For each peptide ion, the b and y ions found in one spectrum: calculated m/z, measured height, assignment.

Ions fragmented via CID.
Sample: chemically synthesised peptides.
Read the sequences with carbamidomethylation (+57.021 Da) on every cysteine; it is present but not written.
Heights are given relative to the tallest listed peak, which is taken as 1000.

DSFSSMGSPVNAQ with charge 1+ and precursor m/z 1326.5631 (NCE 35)
431.225; 7 "y4+" | 437.167; 6 "b4+" | 524.199; 15 "b5+" | 528.278; 1000 "y5+" | 615.310; 99 "y6+" |
655.239; 135 "b6+" | 672.331; 267 "y7+" | 712.261; 22 "b7+" | 799.293; 103 "b8+" | 803.372; 142 "y8+" |
890.404; 122 "y9+" | 896.345; 26 "b9+" | 977.436; 310 "y10+" | 995.414; 187 "b10+" | 1109.457; 89 "b11+" |
1124.504; 51 "y11+" | 1180.494; 354 "b12+" | 1211.536; 19 "y12+"

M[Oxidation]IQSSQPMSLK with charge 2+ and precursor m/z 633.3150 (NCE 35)
260.197; 64 "y2+" | 261.127; 223 "b2+" | 288.165; 4 "y5++" | 347.229; 145 "y3+" | 352.194; 3 "y6++" |
389.185; 346 "b3+" | 439.226; 7 "y8++" | 476.217; 135 "b4+" | 478.269; 26 "y4+" | 503.255; 72 "y9++" |
559.797; 7 "y10++" | 563.249; 72 "b5+" | 575.322; 1000 "y5+" | 691.308; 371 "b6+" | 703.381; 192 "y6+" |
788.361; 16 "b7+" | 790.413; 291 "y7+" | 877.445; 930 "y8+" | 919.401; 109 "b8+" | 1005.503; 999 "y9+" |
1006.433; 370 "b9+" | 1118.587; 37 "y10+" | 1119.517; 126 "b10+"

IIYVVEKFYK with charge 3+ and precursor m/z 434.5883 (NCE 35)
147.113; 1 "y1+" | 227.175; 55 "b2+" | 229.126; 1 "y3++" | 293.173; 1 "y4++" | 310.176; 1 "y2+" |
357.695; 1 "y5++" | 390.239; 2 "b3+" | 407.229; 8 "y6++" | 456.763; 16 "y7++" | 457.245; 16 "y3+" |
489.307; 1 "b4+" | 496.794; 1 "b8++" | 538.295; 1000 "y8++" | 585.340; 5 "y4+" | 588.376; 1 "b5+" |
594.837; 116 "y9++" | 714.382; 5 "y5+" | 717.418; 1 "b6+" | 813.451; 17 "y6+" | 845.513; 1 "b7+" |
912.519; 2 "y7+" | 992.582; 1 "b8+"

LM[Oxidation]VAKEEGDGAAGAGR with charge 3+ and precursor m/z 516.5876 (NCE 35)
152.092; 2 "y3++" | 175.119; 16 "y1+" | 216.122; 29 "y5++" | 232.140; 21 "y2+" | 251.640; 17 "y6++" |
261.127; 225 "b2+" | 280.151; 8 "y7++" | 280.167; 8 "b5++" | 303.178; 35 "y3+" | 337.664; 26 "y8++" |
344.689; 19 "b6++" | 360.195; 484 "b3+" | 360.199; 484 "y4+" | 366.175; 35 "y9++" | 409.210; 60 "b7++" |
430.696; 27 "y10++" | 431.232; 477 "b4+" | 431.236; 477 "y5+" | 437.721; 66 "b8++" | 495.218; 719 "y11++" |
495.234; 719 "b9++" | 502.273; 115 "y6+" | 523.745; 21 "b10++" | 559.263; 671 "b11++" | 559.265; 671 "y12++" |
559.295; 671 "y7+" | 559.327; 671 "b5+" | 594.782; 486 "b12++" | 594.784; 486 "y13++" | 623.293; 20 "b13++" |
644.318; 1000 "y14++" | 674.322; 65 "y8+" | 687.322; 37 "b15++" | 688.370; 63 "b6+" | 717.836; 168 "y15++" |
731.343; 67 "y9+" | 817.412; 49 "b7+" | 860.386; 23 "y10+" | 874.434; 61 "b8+" | 989.428; 26 "y11+" |
989.461; 26 "b9+" | 1046.482; 12 "b10+" | 1117.519; 4 "b11+" | 1117.523; 4 "y12+"

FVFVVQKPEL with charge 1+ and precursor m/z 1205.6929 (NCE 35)
358.197; 95 "y3+" | 394.213; 424 "b3+" | 486.292; 282 "y4+" | 493.281; 990 "b4+" | 592.349; 1000 "b5+" |
614.351; 236 "y5+" | 713.419; 156 "y6+" | 720.408; 958 "b6+" | 812.488; 96 "y7+" | 848.503; 516 "b7+" |
945.556; 117 "b8+" | 959.556; 122 "y8+" | 1058.625; 11 "y9+" | 1074.598; 300 "b9+"

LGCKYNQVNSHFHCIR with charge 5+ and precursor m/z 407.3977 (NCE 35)
171.113; 126 "b2+" | 175.119; 42 "y1+" | 224.620; 121 "y3++" | 230.123; 15 "b4++" | 244.792; 3 "y5+++" |
288.203; 53 "y2+" | 290.478; 55 "y6+++" | 293.150; 25 "y4++" | 319.489; 52 "y7+++" | 331.143; 48 "b3+" |
357.503; 70 "y8+++" | 366.684; 120 "y5++" | 368.676; 56 "b6++" | 390.526; 325 "y9+++" | 432.705; 90 "b7++" |
433.212; 90 "y10+++" | 435.214; 228 "y6++" | 448.234; 150 "y3+" | 459.238; 50 "b4+" | 471.226; 69 "y11+++" |
478.730; 175 "y7++" | 483.563; 19 "b12+++" | 525.581; 62 "y12+++" | 529.249; 103 "b13+++" | 535.751; 1000 "y8++" |
539.261; 26 "b9++" | 568.279; 352 "y13+++" | 582.593; 26 "b14+++" | 582.777; 26 "b10++" | 585.285; 754 "y9++" |
585.293; 754 "y4+" | 620.287; 13 "b15+++" | 621.623; 8 "y14+++" | 622.302; 29 "b5+" | 640.630; 40 "y15+++" |
649.315; 46 "y10++" | 651.306; 5 "b11++" | 706.336; 8 "y11++" | 724.841; 7 "b12++" | 732.361; 31 "y5+" |
736.345; 14 "b6+" | 793.370; 4 "b13++" | 864.403; 6 "b7+" | 869.420; 1 "y6+" | 873.385; 1 "b14++" |
956.452; 3 "y7+" | 963.472; 2 "b8+"

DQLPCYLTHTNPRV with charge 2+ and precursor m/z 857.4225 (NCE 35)
244.093; 17 "b2+" | 274.187; 6 "y2+" | 357.177; 23 "b3+" | 371.240; 93 "y3+" | 412.722; 4 "y7++" |
454.230; 7 "b4+" | 469.264; 18 "y8++" | 485.283; 94 "y4+" | 550.796; 12 "y9++" | 586.331; 131 "y5+" |
614.260; 8 "b5+" | 615.285; 4 "b10++" | 630.811; 38 "y10++" | 672.306; 5 "b11++" | 679.338; 1000 "y11++" |
723.390; 221 "y6+" | 735.880; 239 "y12++" | 777.324; 29 "b6+" | 798.883; 78 "b13++" | 799.909; 199 "y13++" |
824.437; 249 "y7+" | 890.408; 30 "b7+" | 937.521; 131 "y8+" | 991.455; 27 "b8+" | 1100.585; 109 "y9+" |
1128.514; 41 "b9+" | 1229.562; 51 "b10+" | 1260.615; 40 "y10+" | 1343.605; 72 "b11+" | 1357.668; 379 "y11+" |
1440.658; 2 "b12+" | 1470.752; 15 "y12+"

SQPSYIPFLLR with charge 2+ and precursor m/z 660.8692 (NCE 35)
216.098; 40 "b2+" | 288.203; 4 "y2+" | 313.151; 2 "b3+" | 323.208; 2 "y5++" | 400.183; 14 "b4+" |
401.287; 6 "y3+" | 461.281; 17 "y7++" | 548.355; 11 "y4+" | 553.324; 1000 "y9++" | 563.246; 52 "b5+" |
617.353; 15 "y10++" | 645.408; 99 "y5+" | 676.330; 38 "b6+" | 758.492; 101 "y6+" | 773.383; 1 "b7+" |
920.451; 2 "b8+" | 921.556; 29 "y7+" | 1008.588; 6 "y8+" | 1033.535; 4 "b9+" | 1105.641; 269 "y9+" |
1146.619; 5 "b10+" | 1233.699; 1 "y10+"